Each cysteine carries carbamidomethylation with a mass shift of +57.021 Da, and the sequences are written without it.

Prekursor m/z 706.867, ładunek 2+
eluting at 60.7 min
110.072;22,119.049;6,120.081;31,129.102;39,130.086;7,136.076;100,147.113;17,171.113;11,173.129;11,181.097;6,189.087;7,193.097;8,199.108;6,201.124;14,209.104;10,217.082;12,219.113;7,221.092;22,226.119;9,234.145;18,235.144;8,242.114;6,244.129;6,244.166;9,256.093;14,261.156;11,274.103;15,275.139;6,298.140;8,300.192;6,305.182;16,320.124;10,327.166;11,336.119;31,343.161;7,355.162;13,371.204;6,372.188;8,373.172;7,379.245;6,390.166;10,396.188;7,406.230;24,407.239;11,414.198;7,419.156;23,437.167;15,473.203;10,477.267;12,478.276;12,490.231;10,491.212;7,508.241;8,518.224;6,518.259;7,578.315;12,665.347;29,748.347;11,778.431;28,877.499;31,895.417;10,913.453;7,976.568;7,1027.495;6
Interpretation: YGDTVVLSTATASK
Estimated probability: 99%
Modified residues: none
Monoisotopic mass: 1411.7195 Da
Explained intensity: 63%
Bonds covered: 12 of 13
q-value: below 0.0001
Protein: Polyribonucleotide nucleotidyltransferase (pnp, Q99UJ8)
Residues: 36-49
Measured neutral mass: 1411.719 Da
Residues the ladder does not order: Y1-G2
Peak identities:
110.072;22 ?,119.049;6 ?,120.081;31 ?,129.102;39 y(1)-H2O,130.086;7 y(1)-NH3,136.076;100 immonium Y,147.113;17 y(1),171.113;11 ?,173.129;11 int TV-CO,181.097;6 ?,189.087;7 int ST,193.097;8 a(2),199.108;6 ?,201.124;14 int TV,209.104;10 ?,217.082;12 int DT,219.113;7 ?,221.092;22 b(2),226.119;9 int ATA-H2O,234.145;18 y(2),235.144;8 ?,242.114;6 ?,244.129;6 int ATA,244.166;9 ?,256.093;14 int GDT-H2O,261.156;11 ?,274.103;15 int GDT,275.139;6 ?,298.140;8 ?,300.192;6 int TVV,305.182;16 y(3),320.124;10 ?,327.166;11 ?,336.119;31 b(3),343.161;7 ?,355.162;13 ?,371.204;6 ?,372.188;8 ?,373.172;7 int GDTV,379.245;6 ?,390.166;10 ?,396.188;7 ?,406.230;24 y(4),407.239;11 ?,414.198;7 ?,419.156;23 b(4)-H2O,437.167;15 b(4),473.203;10 ?,477.267;12 y(5),478.276;12 ?,490.231;10 ?,491.212;7 ?,508.241;8 ?,518.224;6 b(5)-H2O,518.259;7 ?,578.315;12 y(6),665.347;29 y(7),748.347;11 ?,778.431;28 y(8),877.499;31 y(9),895.417;10 ?,913.453;7 ?,976.568;7 y(10),1027.495;6 ?
Apparently also in the isolation window: IGVHASSFNNPTFTEEQNK/3 at m/z 707.34, with 171.113 -> b(2), 261.156 -> y(2), 407.239 -> b(4), 478.276 -> b(5), 518.259 -> y(4), 748.347 -> y(6), 895.417 -> y(7), 913.453 -> b(9), 1027.495 -> b(10)

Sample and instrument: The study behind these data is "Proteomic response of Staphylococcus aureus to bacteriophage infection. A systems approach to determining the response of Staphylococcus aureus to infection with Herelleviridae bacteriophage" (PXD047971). The sample is from Staphylococcus aureus. Cleavage enzyme: trypsin. Data were collected on Q Exactive HF.